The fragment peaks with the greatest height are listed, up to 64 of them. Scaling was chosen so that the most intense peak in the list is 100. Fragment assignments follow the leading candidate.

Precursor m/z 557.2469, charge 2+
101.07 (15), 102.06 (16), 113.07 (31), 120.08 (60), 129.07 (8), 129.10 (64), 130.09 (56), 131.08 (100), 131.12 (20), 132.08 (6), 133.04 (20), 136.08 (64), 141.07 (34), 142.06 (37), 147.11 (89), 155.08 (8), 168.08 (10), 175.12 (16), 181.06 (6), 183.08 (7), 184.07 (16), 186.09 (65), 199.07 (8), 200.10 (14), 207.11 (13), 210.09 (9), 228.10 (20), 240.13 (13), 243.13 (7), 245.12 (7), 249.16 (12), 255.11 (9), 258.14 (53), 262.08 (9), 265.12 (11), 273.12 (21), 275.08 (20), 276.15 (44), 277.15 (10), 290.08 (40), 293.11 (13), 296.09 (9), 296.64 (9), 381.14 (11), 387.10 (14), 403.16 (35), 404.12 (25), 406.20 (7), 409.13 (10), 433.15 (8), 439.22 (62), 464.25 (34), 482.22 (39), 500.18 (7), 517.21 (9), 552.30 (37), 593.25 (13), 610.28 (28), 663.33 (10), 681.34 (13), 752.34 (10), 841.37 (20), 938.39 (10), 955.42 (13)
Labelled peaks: imm(E) (102.06), y1-H2O (129.10), y1-NH3 (130.09), a1 (131.08), imm(C(cam)) (133.04), imm(Y) (136.08), y1 (147.11), EL internal (243.13), a2 (245.12), LY-CO internal (249.16), b2-H2O (255.11), y2-H2O (258.14), C[+57.0215]E-CO internal (262.08), YE-CO internal (265.12), b2 (273.12), NC[+57.0215] internal (275.08), y2 (276.15), LY internal (277.15), C[+57.0215]E internal (290.08), YE internal (293.11), C[+57.0215]EL internal (403.16), NC[+57.0215]E internal (404.12), ELY internal (406.20), b3 (433.15), y3 (439.22), NC[+57.0215]EL internal (517.21), y4 (552.30), y5-H2O (663.33), y5 (681.34), y6 (841.37), y7-NH3 (938.39), y7 (955.42)
Candidate: [+57.0215]-TNC[+57.0215]ELYEK 0.90
Calculated monoisotopic mass: 1112.4808 Da | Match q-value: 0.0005 | Observed mass: 1112.479 Da | Residues the ladder does not order: none

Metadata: Taxon: Rattus norvegicus. Experimental condition: method: nanoLC-MS/MS, data-dependent acquisition, label-free. The peptides result from digestion with trypsin.